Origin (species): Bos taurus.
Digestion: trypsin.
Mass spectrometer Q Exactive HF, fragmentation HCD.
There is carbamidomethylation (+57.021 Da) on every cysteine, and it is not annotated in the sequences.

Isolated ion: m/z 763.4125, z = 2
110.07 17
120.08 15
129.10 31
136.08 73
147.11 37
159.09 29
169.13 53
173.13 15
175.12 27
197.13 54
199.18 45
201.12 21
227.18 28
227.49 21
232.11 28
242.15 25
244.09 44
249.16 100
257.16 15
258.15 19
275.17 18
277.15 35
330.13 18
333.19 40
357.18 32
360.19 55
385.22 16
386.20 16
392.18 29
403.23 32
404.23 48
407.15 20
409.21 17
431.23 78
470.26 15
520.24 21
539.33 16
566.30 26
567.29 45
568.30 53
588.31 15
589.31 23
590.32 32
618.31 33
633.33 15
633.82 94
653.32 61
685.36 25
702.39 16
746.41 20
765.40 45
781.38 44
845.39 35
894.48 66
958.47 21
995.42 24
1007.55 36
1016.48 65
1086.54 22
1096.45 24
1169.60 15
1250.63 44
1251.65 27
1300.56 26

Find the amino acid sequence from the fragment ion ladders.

Precursor (2+) at m/z 763.4125: neutral mass 1524.810 Da.

Series: y; read from: C-terminus; start: water plus a proton (19.018):
y1 147.11: +128.09 = K
y2 275.17: +128.06 = Q
y3 403.23: +128.06 = Q
y4 566.30: +163.07 = Y
y5 653.32: +87.02 = S
y6 781.38: +128.06 = Q
y8 1007.55: +226.17 = a gap consistent with L/I + L/I
The gap from the last y ion to the whole peptide (MH+) is 518.27, which corresponds to residues left unassigned

b ladder, starting at 1.007 for a proton, read from the N-terminus:
b2 277.15: +276.14 = a gap (could be L/I + Y, in either order)
b? 1251.65: +974.50 = residues left unassigned
Subtracting water and the last b ion from MH+: 256.16 = a gap (could be K + Q, in either order)

Given the precursor mass, the b ion at 277.15 and the y ion at 1007.55 break bonds that are 242.13 apart: a gap (could be E + L/I, or K + N, in either order)

That gives {276.14}{242.13}{226.17}QSYQQK; these steps do not settle the rest.

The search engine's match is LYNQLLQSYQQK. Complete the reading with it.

- LY: calculated 276.147, observed 276.14
- NQ: calculated 242.102, observed 242.13
- LL: calculated 226.168, observed 226.17
Whole peptide: calculated 1524.794 Da, measured 1524.810.

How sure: 0.90
Fragment annotation:
a2	249.16
Y immonium	136.08
y5	653.32
y6	781.38
y1	147.11
y8	1007.55
b2	277.15
y3	403.23
y1-H2O	129.10
b10	1251.65
y4	566.30
y2-NH3	258.15
y2	275.17
y3-H2O	385.22
y3-NH3	386.20
y2-H2O	257.16